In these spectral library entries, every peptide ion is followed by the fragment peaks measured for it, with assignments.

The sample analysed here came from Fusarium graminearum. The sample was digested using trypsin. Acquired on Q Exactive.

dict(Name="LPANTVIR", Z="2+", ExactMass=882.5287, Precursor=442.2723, peaks=[(771.444, 0.04), (770.453, 0.19, "y7"), (673.401, 0.51, "y6"), (656.379, 0.04, "y6-NH3"), (655.389, 0.03, "y6-H2O"), (606.318, 0.04), (605.317, 0.03), (602.364, 0.34, "y5"), (585.338, 0.04, "y5-NH3"), (584.355, 0.03, "y5-H2O"), (492.232, 0.03), (488.323, 0.14, "y4"), (435.102, 0.02), (387.274, 0.03, "y3"), (385.731, 0.75, "y7^2"), (377.220, 0.17, "y7-NH3^2"), (376.725, 0.05, "y7-H2O^2"), (366.180, 0.02), (288.203, 0.04, "y2"), (283.141, 0.06, "internal-PAN"), (271.177, 0.04, "y2-NH3"), (264.174, 0.02, "b3-H2O"), (243.137, 0.02), (234.167, 0.02), (234.145, 0.03), (216.134, 0.02), (212.104, 0.03), (211.144, 0.09, "b2"), (198.493, 0.02), (185.165, 0.03), (185.092, 0.02), (183.150, 0.13, "a2"), (182.962, 0.02), (177.103, 0.02), (175.119, 0.11, "y1"), (169.098, 0.23, "internal-PA"), (159.093, 0.02), (147.113, 0.04), (145.494, 0.02), (141.103, 0.22, "internal-PA-CO"), (137.092, 0.02), (136.076, 0.03), (130.088, 0.02), (129.102, 0.06), (129.066, 0.03), (120.081, 0.25), (110.072, 0.05), (109.994, 0.02), (104.847, 0.02), (102.056, 0.03), (101.071, 0.02), (92.283, 0.03), (90.892, 0.02), (86.097, 0.55, "imm L/I"), (86.092, 0.03), (84.082, 0.07), (84.045, 0.03), (72.082, 0.09, "imm V"), (71.589, 0.01), (70.066, 1.00, "imm P"), (64.422, 0.02)])
Chance of being right: 0.99

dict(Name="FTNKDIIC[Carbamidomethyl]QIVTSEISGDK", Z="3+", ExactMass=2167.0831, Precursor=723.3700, peaks=[(1336.651, 0.05, "y12"), (1233.631, 0.05, "b10"), (1176.610, 0.08, "y11"), (1159.587, 0.06, "y11-NH3"), (1120.549, 0.29, "b9"), (1103.530, 0.05, "b9-NH3"), (1102.547, 0.03, "b9-H2O"), (1048.555, 0.27, "y10"), (1007.465, 0.06), (992.488, 0.13, "b8"), (935.471, 1.00, "y9"), (917.457, 0.08, "y9-H2O"), (879.401, 0.07), (872.433, 0.07), (836.402, 0.93, "y8"), (832.459, 0.43, "b7"), (818.388, 0.05, "y8-H2O"), (815.436, 0.04, "b7-NH3"), (814.447, 0.03, "b7-H2O"), (804.467, 0.05, "a7"), (735.353, 0.36, "y7"), (719.374, 0.41, "b6"), (717.336, 0.03, "y7-H2O"), (701.368, 0.03, "b6-H2O"), (691.383, 0.05, "a6"), (648.320, 0.11, "y6"), (630.310, 0.04, "y6-H2O"), (617.319, 0.04, "b10^2"), (606.290, 0.15, "b5"), (589.257, 0.03, "b5-NH3"), (588.276, 0.05, "b5-H2O"), (584.347, 0.05), (560.779, 0.09, "b9^2"), (530.284, 0.04), (519.279, 0.20, "y5"), (515.273, 0.04), (505.262, 0.06), (504.236, 0.05), (496.749, 0.05, "b8^2"), (491.262, 0.04, "b4"), (482.751, 0.04), (431.214, 0.04, "internal-TSEI"), (417.196, 0.06, "internal-VTSE"), (406.194, 0.38, "y4"), (402.735, 0.05), (402.181, 0.11, "internal-IC[Carbamidomethyl]Q"), (399.187, 0.03), (373.172, 0.03, "internal-ISGD"), (357.160, 0.04), (319.162, 0.12, "y3"), (318.130, 0.06, "internal-TSE"), (300.119, 0.04, "internal-TSE-H2O"), (289.097, 0.25, "internal-C[Carbamidomethyl]Q"), (274.124, 0.03, "internal-IC[Carbamidomethyl]"), (272.070, 0.04), (262.140, 0.04, "y2"), (249.124, 0.07, "b2"), (226.119, 0.04), (221.129, 0.09, "a2"), (217.082, 0.03, "internal-SE"), (214.156, 0.03), (201.124, 0.07, "internal-VT"), (178.065, 0.11), (176.107, 0.06)])
Chance of being right: 0.99